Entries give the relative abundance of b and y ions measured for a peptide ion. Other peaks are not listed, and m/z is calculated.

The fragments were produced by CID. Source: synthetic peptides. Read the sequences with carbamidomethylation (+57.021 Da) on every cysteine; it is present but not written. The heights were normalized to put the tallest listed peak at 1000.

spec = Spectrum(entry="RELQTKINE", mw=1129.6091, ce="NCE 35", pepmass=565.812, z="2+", mz_array=[262.103, 286.151, 375.187, 378.722, 399.235, 435.264, 487.761, 492.285, 503.282, 527.294, 604.330, 628.341, 732.389, 756.436, 845.473, 869.520, 974.515], intensity_array=[435, 59, 141, 35, 106, 600, 82, 529, 200, 624, 282, 588, 24, 906, 35, 1000, 24], annotation=["y2", "b2", "y3", "b6²⁺", "b3", "b7²⁺", "y8²⁺", "b8²⁺", "y4", "b4", "y5", "b5", "y6", "b6", "y7", "b7", "y8"])

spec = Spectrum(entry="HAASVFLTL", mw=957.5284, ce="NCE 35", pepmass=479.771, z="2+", mz_array=[209.103, 233.150, 346.234, 363.700, 414.224, 466.241, 493.302, 613.309, 726.393, 827.441], intensity_array=[10, 240, 30, 170, 1000, 40, 40, 110, 490, 110], annotation=["b2", "y2", "y3", "b7²⁺", "b8²⁺", "b5", "y4", "b6", "b7", "b8"])

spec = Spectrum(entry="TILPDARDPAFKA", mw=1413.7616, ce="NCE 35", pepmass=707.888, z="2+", mz_array=[215.139, 218.150, 328.223, 365.218, 436.255, 438.240, 533.308, 540.303, 544.280, 599.317, 600.822, 611.340, 648.335, 657.364, 663.364, 767.441, 804.436, 875.473, 882.468, 990.500, 1050.558, 1087.553, 1197.626, 1200.637], intensity_array=[40, 30, 40, 50, 10, 50, 750, 10, 320, 20, 350, 20, 20, 10, 90, 20, 10, 100, 1000, 20, 90, 310, 200, 40], annotation=["b2", "y2", "b3", "y3", "y4", "y8²⁺", "y5", "b5", "y10²⁺", "b11²⁺", "y11²⁺", "b6", "y6", "y12²⁺", "b12²⁺", "b7", "y7", "y8", "b8", "y9", "b10", "y10", "b11", "y11"])

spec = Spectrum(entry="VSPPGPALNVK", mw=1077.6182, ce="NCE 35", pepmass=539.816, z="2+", mz_array=[446.766, 490.282, 795.472, 892.525], intensity_array=[1000, 20, 50, 20], annotation=["y9²⁺", "y10²⁺", "y8", "y9"])

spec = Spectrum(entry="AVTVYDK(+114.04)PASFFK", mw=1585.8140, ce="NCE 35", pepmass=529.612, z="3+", mz_array=[171.113, 272.160, 294.181, 348.689, 371.229, 446.232, 469.758, 599.319, 608.803, 649.319, 658.338, 696.372, 708.862, 720.862, 758.396, 891.457], intensity_array=[60, 20, 10, 210, 10, 70, 90, 30, 160, 20, 70, 220, 1000, 10, 10, 30], annotation=["b2", "b3", "y2", "y6²⁺", "b4", "b7²⁺", "y7²⁺", "y5", "y9²⁺", "b6", "y10²⁺", "y6", "y11²⁺", "b12²⁺", "y12²⁺", "b7"])

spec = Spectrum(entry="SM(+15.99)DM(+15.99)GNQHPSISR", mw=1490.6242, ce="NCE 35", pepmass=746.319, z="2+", mz_array=[262.151, 462.267, 559.320, 571.772, 629.286, 696.379, 796.260, 824.437, 933.319, 995.502, 1230.488], intensity_array=[74, 37, 1000, 407, 185, 259, 37, 74, 370, 74, 74], annotation=["y2", "y4", "y5", "y10²⁺", "y11²⁺", "y6", "b7", "y7", "b8", "y9", "b11"])